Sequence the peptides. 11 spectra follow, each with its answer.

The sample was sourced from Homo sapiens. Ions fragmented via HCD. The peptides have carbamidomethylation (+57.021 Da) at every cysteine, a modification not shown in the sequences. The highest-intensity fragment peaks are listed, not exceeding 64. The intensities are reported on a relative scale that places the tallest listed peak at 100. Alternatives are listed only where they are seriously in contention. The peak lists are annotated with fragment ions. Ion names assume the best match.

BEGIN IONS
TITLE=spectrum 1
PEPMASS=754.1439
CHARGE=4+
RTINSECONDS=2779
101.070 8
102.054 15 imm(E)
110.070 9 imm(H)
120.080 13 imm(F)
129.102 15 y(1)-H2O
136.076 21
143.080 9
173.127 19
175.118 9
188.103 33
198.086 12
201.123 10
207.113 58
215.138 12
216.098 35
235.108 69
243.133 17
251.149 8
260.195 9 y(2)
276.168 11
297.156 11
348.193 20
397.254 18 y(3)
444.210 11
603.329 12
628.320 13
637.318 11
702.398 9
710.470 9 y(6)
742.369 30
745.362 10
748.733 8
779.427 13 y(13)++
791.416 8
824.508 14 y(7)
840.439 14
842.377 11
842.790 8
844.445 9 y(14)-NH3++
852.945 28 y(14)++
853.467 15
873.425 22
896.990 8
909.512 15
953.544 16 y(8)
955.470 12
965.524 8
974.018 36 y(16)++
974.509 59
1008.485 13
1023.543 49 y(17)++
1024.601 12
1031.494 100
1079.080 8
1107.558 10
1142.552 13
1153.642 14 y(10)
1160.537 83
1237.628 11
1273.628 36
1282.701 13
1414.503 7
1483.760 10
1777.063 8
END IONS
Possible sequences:
1) NHPEFKNTVEIFKFEEAENSLLHLK [0.90]

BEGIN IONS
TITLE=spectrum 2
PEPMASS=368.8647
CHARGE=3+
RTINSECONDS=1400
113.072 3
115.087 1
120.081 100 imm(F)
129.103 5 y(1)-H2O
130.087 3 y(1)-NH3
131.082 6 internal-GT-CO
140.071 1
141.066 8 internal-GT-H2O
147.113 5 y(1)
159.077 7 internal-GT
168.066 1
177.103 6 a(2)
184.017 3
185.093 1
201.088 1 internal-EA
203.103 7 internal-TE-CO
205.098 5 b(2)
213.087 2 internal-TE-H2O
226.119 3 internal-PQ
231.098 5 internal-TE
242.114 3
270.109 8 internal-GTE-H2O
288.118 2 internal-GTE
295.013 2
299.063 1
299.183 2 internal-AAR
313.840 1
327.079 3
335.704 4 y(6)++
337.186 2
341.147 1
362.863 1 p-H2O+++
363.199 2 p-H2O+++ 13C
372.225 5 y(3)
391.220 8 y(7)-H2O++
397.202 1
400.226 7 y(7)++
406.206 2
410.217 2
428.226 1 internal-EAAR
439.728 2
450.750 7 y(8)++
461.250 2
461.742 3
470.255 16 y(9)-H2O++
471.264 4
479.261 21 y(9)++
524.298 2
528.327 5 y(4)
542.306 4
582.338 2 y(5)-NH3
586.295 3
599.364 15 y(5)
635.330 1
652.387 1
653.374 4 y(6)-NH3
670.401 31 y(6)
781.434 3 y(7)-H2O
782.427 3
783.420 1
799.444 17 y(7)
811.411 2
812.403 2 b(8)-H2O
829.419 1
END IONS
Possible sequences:
1) FGTEAARPQK [0.99]

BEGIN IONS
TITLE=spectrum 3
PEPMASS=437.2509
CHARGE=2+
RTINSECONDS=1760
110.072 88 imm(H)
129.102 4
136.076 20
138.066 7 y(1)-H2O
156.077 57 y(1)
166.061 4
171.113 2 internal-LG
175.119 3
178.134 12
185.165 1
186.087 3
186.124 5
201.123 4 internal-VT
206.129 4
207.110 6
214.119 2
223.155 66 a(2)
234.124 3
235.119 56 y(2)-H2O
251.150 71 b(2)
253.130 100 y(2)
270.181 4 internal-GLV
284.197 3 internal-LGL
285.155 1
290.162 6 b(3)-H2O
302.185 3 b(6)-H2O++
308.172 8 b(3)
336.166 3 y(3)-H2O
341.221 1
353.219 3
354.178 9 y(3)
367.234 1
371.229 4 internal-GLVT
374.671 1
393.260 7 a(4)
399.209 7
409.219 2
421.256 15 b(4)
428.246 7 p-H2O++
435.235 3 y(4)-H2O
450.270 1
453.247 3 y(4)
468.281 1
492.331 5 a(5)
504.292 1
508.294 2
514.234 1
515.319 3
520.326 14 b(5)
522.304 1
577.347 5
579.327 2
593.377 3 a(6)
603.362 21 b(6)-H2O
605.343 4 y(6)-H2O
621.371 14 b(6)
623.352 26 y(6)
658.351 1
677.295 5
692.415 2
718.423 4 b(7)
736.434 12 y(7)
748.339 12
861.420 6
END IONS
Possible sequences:
1) HLGLVTPH [0.99]

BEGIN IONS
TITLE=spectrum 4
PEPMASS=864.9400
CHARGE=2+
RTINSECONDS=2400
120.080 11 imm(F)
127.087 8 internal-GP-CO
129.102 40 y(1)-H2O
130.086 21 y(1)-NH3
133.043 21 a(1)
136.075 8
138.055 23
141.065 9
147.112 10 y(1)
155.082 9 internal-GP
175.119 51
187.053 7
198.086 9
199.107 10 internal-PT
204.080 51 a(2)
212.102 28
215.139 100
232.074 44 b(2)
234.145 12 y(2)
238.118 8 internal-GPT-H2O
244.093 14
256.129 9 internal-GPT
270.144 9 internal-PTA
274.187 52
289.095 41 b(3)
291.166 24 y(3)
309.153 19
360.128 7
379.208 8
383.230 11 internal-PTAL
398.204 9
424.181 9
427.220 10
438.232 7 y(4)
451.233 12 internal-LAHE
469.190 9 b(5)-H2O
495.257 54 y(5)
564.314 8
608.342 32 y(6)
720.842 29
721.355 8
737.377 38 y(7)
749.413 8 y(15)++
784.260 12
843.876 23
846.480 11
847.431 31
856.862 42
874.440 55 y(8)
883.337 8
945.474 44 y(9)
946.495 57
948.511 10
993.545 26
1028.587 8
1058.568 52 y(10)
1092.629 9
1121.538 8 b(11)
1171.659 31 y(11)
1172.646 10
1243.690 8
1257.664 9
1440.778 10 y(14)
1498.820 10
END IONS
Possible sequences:
1) CAGPTALLAHEIGFGSK [0.99]

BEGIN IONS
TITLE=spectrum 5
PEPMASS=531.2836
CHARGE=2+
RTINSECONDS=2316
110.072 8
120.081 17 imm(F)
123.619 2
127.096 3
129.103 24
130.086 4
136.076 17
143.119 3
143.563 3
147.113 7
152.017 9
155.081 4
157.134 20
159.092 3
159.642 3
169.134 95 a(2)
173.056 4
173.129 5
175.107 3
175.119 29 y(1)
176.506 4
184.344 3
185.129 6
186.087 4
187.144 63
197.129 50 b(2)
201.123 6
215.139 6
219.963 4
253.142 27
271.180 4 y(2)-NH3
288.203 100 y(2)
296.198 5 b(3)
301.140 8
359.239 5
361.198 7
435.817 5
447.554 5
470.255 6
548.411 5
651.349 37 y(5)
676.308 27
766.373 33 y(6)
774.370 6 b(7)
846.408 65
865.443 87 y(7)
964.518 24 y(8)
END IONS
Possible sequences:
1) PVVDTFDIR [0.99]

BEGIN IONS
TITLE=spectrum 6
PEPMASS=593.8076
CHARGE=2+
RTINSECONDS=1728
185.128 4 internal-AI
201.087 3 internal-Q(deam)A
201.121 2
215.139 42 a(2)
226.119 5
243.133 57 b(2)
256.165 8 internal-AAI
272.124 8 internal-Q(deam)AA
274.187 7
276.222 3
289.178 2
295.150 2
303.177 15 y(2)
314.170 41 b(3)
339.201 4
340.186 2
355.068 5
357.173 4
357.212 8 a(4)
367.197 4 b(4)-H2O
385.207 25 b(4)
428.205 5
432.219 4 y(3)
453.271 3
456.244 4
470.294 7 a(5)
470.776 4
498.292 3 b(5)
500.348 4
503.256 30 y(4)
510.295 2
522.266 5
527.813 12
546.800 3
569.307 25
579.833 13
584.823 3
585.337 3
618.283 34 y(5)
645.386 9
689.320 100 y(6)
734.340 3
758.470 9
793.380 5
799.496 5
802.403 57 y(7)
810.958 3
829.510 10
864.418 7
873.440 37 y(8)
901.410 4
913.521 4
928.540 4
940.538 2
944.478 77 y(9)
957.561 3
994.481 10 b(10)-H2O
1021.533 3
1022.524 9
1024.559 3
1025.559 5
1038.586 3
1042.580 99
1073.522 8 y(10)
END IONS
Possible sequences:
1) LQ(deam)AAIADAEQR [0.99]

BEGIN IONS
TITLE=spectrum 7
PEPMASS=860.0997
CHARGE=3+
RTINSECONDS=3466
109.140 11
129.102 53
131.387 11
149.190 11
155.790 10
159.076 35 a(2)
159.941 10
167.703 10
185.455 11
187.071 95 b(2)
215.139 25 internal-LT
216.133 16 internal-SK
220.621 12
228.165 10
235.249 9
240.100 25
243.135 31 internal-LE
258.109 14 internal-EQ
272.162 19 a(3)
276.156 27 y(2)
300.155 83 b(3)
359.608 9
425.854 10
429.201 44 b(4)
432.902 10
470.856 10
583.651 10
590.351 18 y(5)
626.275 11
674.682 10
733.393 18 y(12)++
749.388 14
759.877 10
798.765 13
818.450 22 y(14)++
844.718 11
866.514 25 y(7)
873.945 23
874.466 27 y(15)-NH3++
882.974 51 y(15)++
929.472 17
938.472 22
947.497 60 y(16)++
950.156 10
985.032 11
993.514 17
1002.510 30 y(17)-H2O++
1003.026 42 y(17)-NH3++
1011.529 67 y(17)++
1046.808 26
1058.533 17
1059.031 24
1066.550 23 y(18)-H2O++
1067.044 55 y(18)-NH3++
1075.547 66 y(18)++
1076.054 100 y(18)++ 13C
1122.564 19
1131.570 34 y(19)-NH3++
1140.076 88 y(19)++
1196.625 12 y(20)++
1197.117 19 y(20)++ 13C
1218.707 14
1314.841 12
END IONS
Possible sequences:
1) DALEQQEEGINRLTDYISKVKE [0.99]

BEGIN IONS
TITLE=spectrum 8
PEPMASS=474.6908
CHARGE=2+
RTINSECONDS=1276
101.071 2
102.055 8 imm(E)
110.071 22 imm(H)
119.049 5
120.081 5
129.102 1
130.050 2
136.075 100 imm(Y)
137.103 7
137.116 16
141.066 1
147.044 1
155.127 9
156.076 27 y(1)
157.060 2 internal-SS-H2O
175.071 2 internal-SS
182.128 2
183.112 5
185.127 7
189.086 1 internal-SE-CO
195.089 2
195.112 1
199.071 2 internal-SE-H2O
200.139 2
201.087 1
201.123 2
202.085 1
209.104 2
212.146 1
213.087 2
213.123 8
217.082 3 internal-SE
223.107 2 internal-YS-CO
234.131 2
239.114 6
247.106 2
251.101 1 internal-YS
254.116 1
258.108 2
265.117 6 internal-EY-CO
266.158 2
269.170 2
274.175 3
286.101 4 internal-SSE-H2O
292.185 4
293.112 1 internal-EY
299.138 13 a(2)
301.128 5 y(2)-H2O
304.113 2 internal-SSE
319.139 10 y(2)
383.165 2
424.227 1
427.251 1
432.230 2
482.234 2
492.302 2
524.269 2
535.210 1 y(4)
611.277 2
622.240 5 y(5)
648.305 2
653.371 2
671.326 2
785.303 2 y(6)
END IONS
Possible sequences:
1) YYSSEYH [0.95]

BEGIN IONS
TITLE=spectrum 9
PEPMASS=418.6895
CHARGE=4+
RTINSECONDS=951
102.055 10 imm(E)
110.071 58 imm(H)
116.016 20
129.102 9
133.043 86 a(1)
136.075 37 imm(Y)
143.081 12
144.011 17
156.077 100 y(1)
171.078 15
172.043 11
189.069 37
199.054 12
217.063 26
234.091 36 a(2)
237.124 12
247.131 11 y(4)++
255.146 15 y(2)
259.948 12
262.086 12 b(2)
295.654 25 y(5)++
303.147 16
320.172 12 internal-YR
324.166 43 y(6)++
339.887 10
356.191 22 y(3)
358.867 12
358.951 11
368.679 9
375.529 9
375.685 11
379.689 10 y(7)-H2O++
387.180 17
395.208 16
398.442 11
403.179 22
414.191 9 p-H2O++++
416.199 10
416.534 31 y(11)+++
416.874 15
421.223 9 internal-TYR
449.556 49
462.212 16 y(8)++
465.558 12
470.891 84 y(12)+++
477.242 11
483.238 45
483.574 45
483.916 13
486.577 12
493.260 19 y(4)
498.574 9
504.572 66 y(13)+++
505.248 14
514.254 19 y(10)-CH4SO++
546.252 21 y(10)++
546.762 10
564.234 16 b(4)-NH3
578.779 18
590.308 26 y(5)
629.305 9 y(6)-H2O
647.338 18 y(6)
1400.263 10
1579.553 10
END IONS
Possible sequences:
1) CTYRPAM(ox)EGPHTVH [0.99]

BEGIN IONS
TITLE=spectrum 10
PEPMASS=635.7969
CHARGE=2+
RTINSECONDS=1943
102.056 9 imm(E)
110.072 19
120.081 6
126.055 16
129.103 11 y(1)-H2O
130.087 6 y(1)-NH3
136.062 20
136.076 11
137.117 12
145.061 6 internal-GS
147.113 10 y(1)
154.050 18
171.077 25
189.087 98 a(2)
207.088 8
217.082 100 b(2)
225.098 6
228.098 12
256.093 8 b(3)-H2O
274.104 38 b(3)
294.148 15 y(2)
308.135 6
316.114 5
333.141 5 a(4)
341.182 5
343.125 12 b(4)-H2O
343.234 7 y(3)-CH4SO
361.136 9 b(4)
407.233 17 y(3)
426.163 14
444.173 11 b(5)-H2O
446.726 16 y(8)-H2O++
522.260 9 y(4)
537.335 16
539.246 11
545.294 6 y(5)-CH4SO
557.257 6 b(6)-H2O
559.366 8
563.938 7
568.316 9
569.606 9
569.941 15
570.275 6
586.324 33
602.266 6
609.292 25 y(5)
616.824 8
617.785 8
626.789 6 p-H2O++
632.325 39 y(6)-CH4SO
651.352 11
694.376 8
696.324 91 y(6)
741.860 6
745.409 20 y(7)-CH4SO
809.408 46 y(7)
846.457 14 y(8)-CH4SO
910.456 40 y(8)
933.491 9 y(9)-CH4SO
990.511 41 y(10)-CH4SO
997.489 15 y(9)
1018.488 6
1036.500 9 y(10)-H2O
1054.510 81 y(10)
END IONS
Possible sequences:
1) SEGSTLSSDLM(ox)K [0.99]

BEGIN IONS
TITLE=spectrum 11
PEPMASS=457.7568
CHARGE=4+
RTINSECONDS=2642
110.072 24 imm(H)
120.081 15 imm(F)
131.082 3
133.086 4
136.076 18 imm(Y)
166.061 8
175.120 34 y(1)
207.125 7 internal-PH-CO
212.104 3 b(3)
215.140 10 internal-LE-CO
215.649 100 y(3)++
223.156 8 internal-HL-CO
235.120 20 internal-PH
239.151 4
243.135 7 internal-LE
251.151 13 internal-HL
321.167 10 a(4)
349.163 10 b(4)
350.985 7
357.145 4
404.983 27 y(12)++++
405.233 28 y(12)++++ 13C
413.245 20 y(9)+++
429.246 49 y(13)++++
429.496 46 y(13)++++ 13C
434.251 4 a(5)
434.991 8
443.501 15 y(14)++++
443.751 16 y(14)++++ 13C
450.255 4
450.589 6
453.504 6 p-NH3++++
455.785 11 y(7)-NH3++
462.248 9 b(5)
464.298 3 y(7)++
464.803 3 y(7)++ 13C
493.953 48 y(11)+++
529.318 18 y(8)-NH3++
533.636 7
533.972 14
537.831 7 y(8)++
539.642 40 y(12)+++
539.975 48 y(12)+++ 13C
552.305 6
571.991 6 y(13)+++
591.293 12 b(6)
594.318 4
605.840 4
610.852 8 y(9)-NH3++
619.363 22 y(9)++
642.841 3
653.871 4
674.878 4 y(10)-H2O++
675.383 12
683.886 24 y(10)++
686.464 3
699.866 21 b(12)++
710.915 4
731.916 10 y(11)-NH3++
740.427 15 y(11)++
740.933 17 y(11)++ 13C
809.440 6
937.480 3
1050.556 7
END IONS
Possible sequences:
1) GGPHLEYFVRLEVRR [0.99]